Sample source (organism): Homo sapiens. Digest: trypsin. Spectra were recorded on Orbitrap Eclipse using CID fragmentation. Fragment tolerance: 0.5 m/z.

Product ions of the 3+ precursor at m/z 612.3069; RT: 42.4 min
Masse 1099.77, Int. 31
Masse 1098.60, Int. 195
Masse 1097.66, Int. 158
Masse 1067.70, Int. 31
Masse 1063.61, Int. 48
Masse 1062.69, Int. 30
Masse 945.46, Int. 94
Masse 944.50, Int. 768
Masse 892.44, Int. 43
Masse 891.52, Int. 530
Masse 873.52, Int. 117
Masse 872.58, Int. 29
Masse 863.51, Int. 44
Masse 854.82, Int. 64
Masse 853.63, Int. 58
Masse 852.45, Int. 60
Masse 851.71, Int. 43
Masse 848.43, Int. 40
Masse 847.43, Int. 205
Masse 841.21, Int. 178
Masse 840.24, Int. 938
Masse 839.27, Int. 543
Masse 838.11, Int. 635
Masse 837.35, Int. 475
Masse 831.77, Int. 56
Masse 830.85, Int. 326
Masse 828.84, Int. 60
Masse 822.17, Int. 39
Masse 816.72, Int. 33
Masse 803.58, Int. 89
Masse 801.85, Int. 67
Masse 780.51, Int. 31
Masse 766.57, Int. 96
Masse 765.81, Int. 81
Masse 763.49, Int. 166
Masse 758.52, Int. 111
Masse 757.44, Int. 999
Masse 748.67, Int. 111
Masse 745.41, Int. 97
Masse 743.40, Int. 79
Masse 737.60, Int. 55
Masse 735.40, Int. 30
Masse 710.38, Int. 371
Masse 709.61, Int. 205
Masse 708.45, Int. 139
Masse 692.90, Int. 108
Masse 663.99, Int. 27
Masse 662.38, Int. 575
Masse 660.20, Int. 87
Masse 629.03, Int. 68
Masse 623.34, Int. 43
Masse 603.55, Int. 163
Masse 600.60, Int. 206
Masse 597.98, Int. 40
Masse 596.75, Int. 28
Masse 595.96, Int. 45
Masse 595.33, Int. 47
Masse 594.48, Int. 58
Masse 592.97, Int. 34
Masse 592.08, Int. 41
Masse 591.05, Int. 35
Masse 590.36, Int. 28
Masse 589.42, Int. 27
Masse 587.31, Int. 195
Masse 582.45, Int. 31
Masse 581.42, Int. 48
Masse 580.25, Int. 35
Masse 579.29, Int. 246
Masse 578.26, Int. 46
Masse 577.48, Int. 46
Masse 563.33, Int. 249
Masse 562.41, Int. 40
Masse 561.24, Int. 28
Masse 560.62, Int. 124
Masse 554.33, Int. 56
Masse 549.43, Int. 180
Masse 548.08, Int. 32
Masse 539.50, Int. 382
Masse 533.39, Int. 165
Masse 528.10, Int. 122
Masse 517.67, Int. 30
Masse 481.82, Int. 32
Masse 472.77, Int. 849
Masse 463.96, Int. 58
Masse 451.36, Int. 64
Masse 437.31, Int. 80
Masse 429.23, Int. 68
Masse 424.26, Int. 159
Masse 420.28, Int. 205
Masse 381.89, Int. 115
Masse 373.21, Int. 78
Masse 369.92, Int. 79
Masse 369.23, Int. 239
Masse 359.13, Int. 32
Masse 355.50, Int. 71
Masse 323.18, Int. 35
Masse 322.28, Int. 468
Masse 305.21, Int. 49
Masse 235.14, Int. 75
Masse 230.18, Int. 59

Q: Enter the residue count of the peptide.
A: Length: 12 residues.

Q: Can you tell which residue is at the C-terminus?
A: R = arginine.

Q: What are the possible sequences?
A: (+304.21)-DLETQPHMQEFR - secure

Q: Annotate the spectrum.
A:
y(2) 322.28
y(3) 451.36
y(4) 579.29
y(5) 710.38
y(6) 847.43
y(6)^2 424.26
y(7) 944.50
y(7)^2 472.77
y(9)^2 587.31
y(11)^2 708.45
b(1) 420.28
b(2) 533.39
b(3) 662.38
b(4) 763.49
b(5) 891.52
b(7)^2 563.33
b(9)^2 692.90
b(10)^2 757.44
b(11)^2 830.85
y(2)-NH3 305.21
b(4)-H2O 745.41
b(5)-H2O 873.52
y(4) iso1 580.25
y(6) iso1 848.43
b(5) iso1 892.44
y(7) iso1 945.46

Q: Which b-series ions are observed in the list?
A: b1, b2, b3, b4, b5, b7, b9, b10 and b11.